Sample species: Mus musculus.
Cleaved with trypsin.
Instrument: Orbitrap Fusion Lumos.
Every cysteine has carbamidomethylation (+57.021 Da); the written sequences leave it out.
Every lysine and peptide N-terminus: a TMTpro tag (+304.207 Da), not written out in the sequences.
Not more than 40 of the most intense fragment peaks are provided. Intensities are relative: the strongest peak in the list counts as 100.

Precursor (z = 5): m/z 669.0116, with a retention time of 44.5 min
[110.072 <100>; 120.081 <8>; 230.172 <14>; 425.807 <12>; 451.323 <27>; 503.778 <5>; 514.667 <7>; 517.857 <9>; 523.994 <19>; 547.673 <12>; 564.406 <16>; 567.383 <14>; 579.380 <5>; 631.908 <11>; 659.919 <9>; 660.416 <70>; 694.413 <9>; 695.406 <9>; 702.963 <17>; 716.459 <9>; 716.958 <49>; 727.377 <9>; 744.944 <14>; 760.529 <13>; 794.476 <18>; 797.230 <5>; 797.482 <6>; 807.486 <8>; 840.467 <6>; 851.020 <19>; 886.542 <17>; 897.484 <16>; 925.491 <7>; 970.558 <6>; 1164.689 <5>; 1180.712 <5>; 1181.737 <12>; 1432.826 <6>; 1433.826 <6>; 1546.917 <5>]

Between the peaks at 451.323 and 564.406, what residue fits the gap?
The spacing comes out at 113.083. That corresponds to leucine or isoleucine (L/I), residue mass 113.084.

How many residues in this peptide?
23 residues in total.

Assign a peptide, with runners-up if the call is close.
#1 KLPSVEGLHAIVVSDRDGVPVIK - 99%

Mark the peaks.
imm(H): 110.072
b7(2+): 660.416
b8(2+): 716.958
y1: 451.323
y13(2+): 851.020
b9(3+): 523.994
y12(2+): 794.476
y14(2+): 886.542
y2: 564.406
y11(2+): 744.944
b5(2+): 567.383
y4: 760.529
b2(2+): 425.807
b10(3+): 547.673
b6(2+): 631.908
y10(2+): 695.406
Probable second peptide in the scan: SMGFIGHYLDQK, 3+, precursor 668.70. Ions: y2 579.380, y3 694.413, b4 727.377, b5 840.467, b6 897.484, y5 970.558